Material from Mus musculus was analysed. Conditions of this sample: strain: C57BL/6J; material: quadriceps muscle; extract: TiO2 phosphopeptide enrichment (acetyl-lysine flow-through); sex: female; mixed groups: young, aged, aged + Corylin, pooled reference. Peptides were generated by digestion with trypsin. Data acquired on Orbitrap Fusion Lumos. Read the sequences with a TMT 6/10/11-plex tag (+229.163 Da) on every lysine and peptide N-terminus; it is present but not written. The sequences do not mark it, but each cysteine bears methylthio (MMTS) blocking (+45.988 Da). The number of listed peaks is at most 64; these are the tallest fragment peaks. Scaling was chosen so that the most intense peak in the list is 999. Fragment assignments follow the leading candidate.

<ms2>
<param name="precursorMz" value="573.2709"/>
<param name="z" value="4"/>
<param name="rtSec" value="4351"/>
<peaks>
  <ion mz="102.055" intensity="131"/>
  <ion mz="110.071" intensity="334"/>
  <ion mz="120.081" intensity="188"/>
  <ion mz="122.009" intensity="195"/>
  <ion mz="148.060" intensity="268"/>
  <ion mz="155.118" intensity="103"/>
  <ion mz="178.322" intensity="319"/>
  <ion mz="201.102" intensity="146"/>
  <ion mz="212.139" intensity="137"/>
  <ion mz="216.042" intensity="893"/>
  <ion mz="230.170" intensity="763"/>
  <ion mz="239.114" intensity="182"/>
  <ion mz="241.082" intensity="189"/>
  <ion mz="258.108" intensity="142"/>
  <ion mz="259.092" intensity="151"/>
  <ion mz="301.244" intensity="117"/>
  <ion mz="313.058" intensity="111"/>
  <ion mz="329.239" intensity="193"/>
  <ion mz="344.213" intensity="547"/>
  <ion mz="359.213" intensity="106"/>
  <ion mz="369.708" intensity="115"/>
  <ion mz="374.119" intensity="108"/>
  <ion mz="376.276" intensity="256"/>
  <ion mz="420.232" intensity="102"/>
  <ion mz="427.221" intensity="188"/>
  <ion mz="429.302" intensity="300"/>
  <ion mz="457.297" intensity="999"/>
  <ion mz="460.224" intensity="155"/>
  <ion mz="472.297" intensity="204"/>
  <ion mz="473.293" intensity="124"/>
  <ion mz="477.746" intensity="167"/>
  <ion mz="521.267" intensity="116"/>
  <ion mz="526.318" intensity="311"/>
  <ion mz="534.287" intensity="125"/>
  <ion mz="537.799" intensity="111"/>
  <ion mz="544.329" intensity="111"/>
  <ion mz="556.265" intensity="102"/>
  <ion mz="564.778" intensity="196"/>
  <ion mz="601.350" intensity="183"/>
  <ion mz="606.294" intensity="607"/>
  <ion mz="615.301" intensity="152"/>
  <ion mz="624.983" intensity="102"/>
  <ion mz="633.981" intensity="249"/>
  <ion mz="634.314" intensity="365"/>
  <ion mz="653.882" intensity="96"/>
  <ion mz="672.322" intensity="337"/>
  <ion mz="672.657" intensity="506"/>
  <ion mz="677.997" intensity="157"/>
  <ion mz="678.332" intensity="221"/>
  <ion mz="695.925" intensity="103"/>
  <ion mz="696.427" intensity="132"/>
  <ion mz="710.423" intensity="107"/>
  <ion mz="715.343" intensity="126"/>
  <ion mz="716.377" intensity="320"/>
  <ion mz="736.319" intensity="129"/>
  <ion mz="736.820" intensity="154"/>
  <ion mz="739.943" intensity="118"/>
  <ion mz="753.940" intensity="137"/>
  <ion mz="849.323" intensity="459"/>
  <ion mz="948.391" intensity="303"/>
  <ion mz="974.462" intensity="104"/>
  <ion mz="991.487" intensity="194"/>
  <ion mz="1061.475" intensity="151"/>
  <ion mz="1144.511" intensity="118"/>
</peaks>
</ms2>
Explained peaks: 148.060 (y(1)+) | 991.487 (y(7)+) | 564.778 (y(8)++) | 615.301 (y(9)++) | 344.213 (b(1)+) | 457.297 (b(2)+) | 606.294 (b(3)+) | 849.323 (b(4)+) | 948.391 (b(5)+) | 1061.475 (b(6)+) | 736.319 (b(10)++) | 633.981 (b(12)+++) | 672.322 (b(13)+++) | 258.108 (y(2)-H2O+) | 259.092 (y(2)-NH3+) | 374.119 (y(3)-NH3+) | 974.462 (y(7)-NH3+) | 556.265 (y(8)-NH3++) | 1144.511 (b(7)-H2O+) | 429.302 (a(2)+) | 239.114 (TH internal) | 473.293 (KD internal) | 544.329 (DAK internal) | 601.350 (KDQ internal) | 102.055 (imm E) | 110.071 (imm H) | 216.042 (imm Y(ph)) | 230.170 (tag ion) | 634.314 (b(12)+++ isotope) | 672.657 (b(13)+++ isotope) | 736.820 (b(10)++ isotope)
Interpretation: NICY[+79.9663]VITHGDAKDQE
How sure: 0.99
Elemental formula: C89[13C]8H155N22[15N]2O33PS2
Monoisotopic mass: 2289.0577 Da
Bonds covered: 12 of 14
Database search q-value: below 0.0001
Order not shown by the fragments: G9-D10, A11-K12